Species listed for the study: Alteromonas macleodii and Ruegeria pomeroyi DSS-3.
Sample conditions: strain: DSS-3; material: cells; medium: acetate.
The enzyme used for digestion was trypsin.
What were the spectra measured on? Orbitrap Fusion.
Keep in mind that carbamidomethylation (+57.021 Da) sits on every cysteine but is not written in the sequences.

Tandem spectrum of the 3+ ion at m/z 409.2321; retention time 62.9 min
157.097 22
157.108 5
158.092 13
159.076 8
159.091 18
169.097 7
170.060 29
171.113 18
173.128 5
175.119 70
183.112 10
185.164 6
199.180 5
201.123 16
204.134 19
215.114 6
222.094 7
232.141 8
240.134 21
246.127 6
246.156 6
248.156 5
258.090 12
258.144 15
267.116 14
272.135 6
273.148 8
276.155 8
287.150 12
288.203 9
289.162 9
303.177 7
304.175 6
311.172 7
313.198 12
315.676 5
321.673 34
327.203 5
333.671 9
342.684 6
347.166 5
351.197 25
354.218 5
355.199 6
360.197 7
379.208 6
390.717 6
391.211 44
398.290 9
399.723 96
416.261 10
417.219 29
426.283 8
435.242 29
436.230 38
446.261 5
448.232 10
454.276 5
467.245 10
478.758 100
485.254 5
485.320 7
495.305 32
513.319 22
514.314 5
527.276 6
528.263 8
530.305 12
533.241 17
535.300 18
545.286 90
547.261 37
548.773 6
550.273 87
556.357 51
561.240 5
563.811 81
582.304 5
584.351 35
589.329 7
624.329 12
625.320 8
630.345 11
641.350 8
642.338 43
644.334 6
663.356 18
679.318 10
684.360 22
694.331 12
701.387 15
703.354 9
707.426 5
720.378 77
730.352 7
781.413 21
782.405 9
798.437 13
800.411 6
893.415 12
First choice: RVGISAPPCLR
Certainty: tentative, 55%
Not ruled out: VGISAPPCLRR (tentative, 45%)
Observed mass: 1224.674 Da
Annotation, assuming the first: y1-H2O = 157.108, y1-NH3 = 158.092, y1 = 175.119, int(GIS-H2O) = 240.134, b5-H2O++ = 248.156, int(GIS) = 258.144, y4++ = 273.148, y2 = 288.203, b3 = 313.198, y5++ = 321.673, a4 = 398.290, b4 = 426.283, y3 = 448.232, a5 = 485.320, b5-H2O = 495.305, b5 = 513.319, y4-H2O = 527.276, y4-NH3 = 528.263, y10++ = 535.300, y4 = 545.286, a6 = 556.357, b6 = 584.351, y5 = 642.338, y7-H2O = 782.405, y7 = 800.411
Probably co-isolated: VGINGFGR [z=2] - b2 = 157.097, y2 = 232.141, y3 = 379.208, y4 = 436.230, y5 = 550.273, y6 = 663.356, y7 = 720.378